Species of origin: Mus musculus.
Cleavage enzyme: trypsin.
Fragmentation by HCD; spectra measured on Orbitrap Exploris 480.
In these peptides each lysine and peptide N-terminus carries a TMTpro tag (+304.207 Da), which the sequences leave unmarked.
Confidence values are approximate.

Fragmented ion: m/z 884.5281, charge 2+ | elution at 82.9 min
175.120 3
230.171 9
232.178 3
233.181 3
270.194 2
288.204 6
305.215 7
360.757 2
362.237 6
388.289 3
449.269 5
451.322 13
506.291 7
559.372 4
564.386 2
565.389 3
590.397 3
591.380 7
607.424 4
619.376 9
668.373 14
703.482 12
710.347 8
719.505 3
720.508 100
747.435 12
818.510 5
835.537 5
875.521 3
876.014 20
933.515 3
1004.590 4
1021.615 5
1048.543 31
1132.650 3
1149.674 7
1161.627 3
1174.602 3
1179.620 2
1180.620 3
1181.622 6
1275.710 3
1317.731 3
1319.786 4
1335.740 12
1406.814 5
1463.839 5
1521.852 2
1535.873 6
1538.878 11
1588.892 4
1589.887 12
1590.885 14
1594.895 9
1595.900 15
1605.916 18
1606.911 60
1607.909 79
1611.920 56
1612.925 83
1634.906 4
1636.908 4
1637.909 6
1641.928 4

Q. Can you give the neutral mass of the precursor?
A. The value is 1767.042 Da, the product of (m/z − 1.00728) and 2.

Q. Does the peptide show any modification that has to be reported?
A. No.

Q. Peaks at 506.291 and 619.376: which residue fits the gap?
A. Observed 113.085, residue mass 113.084, matched to leucine or isoleucine (L/I).

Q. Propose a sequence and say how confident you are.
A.
- GSGIQWDLRK (confidence 99%)

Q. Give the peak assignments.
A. 305.22 intact tag | 362.24 b1 | 449.27 b2 | 451.32 y1 | 506.29 b3 | 590.40 y2-NH3 | 591.38 a4 | 607.42 y2 | 619.38 b4 | 703.48 y3-NH3 | 720.51 y3 | 747.44 b5 | 818.51 y4-NH3 | 835.54 y4 | 875.52 precursor-H2O^2 | 876.01 precursor-NH3^2 | 933.52 b6 | 1004.59 y5-NH3 | 1021.62 y5 | 1048.54 b7 | 1132.65 y6-NH3 | 1149.67 y6 | 1161.63 b8 | 1317.73 b9 | 1319.79 y8 | 1406.81 y9

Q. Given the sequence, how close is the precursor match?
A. The calculated m/z comes out at 884.5217, for an error of +7.2 ppm.

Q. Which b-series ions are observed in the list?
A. b1, b2, b3, b4, b5, b6, b7, b8 and b9.

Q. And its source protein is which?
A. NADH dehydrogenase [ubiquinone] iron-sulfur protein 2, mitochondrial (Ndufs2, Q91WD5), residues 295 to 304.

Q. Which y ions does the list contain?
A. y1, y2, y3, y4, y5, y6, y8 and y9.